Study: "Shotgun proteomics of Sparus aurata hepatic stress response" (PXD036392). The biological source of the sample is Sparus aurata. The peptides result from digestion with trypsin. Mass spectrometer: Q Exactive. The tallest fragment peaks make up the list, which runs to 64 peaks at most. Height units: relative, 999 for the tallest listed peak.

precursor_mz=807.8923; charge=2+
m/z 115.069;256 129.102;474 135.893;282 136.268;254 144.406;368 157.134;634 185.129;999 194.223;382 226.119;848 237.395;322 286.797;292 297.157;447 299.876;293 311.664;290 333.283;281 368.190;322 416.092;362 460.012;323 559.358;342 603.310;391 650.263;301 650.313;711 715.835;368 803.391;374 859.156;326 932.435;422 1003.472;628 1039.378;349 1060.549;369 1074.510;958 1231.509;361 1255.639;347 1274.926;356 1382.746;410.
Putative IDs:
1) AIMPQAAEEASGPSGAK (prob. 90%)
Modifications: none; Theoretical neutral mass: 1613.7719 Da; Mass error: -1.2 ppm; Backbone bonds with an ion: 7 of 16; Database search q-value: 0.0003; From protein: Spectrin beta chain (SPTB, A0A671YX31); Residues: 2310-2326; Organism: Sparus aurata
Annotation:
ion	m/z
y7	603.310
y9 +EA	803.391
y10 +E	932.435
y11 +A	1003.472
y12 +A	1074.510
y14++ +PQ	650.313
y15++ +M	715.835
b2 +AI	185.129
y1-H2O	129.102
a2	157.134
PQA internal	297.157